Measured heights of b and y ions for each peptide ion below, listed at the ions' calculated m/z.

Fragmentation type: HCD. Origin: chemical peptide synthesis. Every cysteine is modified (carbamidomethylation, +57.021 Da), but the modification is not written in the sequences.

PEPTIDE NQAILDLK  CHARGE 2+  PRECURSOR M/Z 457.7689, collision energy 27
147.113[11] [y1+]
243.109[46] [b2+]
260.197[60] [y2+]
301.200[1] [y5++]
314.146[20] [b3+]
375.224[19] [y3+]
400.747[2] [y7++]
427.230[5] [b4+]
488.308[38] [y4+]
601.392[53] [y5+]
672.429[100] [y6+]
800.488[3] [y7+]

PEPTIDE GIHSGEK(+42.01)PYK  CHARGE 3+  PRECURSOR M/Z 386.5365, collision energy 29
147.113[51] [y1+]
171.113[3] [b2+]
204.118[32] [y3++]
289.171[6] [y4++]
291.138[2] [b6++]
308.172[37] [b3+]
310.176[51] [y2+]
376.190[6] [b7++]
395.204[23] [b4+]
407.229[100] [y3+]
452.225[8] [b5+]
494.248[3] [y8++]
577.334[12] [y4+]
581.268[37] [b6+]
751.373[7] [b7+]

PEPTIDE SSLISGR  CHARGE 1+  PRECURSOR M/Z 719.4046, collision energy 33
175.119[68] [y1+]
232.140[14] [y2+]
288.155[100] [b3+]
319.172[25] [y3+]
401.239[32] [b4+]
432.257[8] [y4+]
488.271[11] [b5+]